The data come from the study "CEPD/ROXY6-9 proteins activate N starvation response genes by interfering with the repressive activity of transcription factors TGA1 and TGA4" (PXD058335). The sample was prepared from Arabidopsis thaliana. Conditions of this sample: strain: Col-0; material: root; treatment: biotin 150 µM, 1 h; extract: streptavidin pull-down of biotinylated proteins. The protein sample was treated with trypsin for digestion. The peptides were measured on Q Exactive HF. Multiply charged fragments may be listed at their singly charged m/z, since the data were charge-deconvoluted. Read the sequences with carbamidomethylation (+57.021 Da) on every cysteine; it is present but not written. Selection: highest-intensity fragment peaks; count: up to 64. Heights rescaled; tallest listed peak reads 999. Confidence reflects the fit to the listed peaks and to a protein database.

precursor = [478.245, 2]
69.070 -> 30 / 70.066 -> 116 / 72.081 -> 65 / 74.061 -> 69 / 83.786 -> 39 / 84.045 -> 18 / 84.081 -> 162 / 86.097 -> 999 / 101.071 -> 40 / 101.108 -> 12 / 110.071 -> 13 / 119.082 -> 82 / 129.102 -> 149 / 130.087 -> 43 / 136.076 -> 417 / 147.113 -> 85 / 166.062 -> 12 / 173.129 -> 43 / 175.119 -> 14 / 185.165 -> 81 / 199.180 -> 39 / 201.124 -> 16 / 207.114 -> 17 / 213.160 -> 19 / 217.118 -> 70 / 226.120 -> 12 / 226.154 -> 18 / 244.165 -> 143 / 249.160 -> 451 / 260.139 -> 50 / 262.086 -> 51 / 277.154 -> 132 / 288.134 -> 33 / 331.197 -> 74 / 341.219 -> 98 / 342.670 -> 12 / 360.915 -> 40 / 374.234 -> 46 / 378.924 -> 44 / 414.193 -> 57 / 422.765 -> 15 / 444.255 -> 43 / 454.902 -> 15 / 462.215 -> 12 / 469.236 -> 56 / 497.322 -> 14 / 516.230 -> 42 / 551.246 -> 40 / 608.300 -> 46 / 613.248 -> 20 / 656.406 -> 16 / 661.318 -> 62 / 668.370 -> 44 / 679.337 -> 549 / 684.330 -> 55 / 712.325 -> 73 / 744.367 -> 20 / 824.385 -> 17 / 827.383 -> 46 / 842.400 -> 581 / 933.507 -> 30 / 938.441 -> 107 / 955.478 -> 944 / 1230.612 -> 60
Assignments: 70.066: imm(P), 72.081: imm(V), 84.081: imm(K-NH3), 86.097: imm(L/I), 101.108: imm(K), 129.102: y1-H2O, 130.087: y1-NH3, 136.076: imm(Y), 147.113: y1, 226.154: y2-H2O, 244.165: y2, 249.160: a2, 277.154: b2, 469.236: parent-H2O^2+, 608.300: y5, 679.337: y6, 684.330: a6, 712.325: b6, 824.385: y7-H2O, 842.400: y7, 955.478: parent
Candidates:
- IYAENVPK plus a sodium ion in place of a proton (+21.982 Da), site not determined, probability 90%